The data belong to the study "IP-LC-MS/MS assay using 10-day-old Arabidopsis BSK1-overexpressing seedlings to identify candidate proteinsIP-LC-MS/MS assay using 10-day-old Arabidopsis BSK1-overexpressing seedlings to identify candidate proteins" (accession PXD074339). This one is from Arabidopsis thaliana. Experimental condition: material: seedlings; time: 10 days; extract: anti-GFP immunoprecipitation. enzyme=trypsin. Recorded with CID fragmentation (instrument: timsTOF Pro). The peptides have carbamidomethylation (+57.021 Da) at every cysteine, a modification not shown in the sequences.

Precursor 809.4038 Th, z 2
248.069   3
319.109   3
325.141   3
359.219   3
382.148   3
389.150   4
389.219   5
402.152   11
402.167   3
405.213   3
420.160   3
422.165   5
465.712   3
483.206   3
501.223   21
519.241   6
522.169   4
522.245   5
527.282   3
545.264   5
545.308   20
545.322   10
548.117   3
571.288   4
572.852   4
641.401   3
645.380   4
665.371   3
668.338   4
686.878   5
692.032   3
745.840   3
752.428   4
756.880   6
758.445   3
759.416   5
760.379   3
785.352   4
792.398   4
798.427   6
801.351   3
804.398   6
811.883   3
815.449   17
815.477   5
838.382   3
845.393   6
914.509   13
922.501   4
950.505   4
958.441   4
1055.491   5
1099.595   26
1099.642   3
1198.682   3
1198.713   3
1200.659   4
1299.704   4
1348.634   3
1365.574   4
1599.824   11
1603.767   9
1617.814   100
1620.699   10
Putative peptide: CSATVGQVGNVGVNQK (99%)
Modified residues: only the fixed ones | Elemental formula: C65H112N22O24S | Theoretical neutral mass: 1616.7941 Da | Matched intensity: 54% | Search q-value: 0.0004 | Observed mass: 1616.793 Da | Residues whose order the peaks leave open: C1-S2, G6-Q7, G9-V11, G12-V13, N14-K16
Annotation:
248.07 → b2+
319.11 → b3+
389.22 → y3+
402.15 → b4-H2O+
420.16 → b4+
501.22 → b5-H2O+
545.31 → y5+
785.35 → b8-H2O+
798.43 → y8-NH3+
815.45 → y8+
914.51 → y9+
1055.49 → b11-H2O+
1099.60 → y11+
1198.68 → y12+
1299.70 → y13+
1617.81 → prec+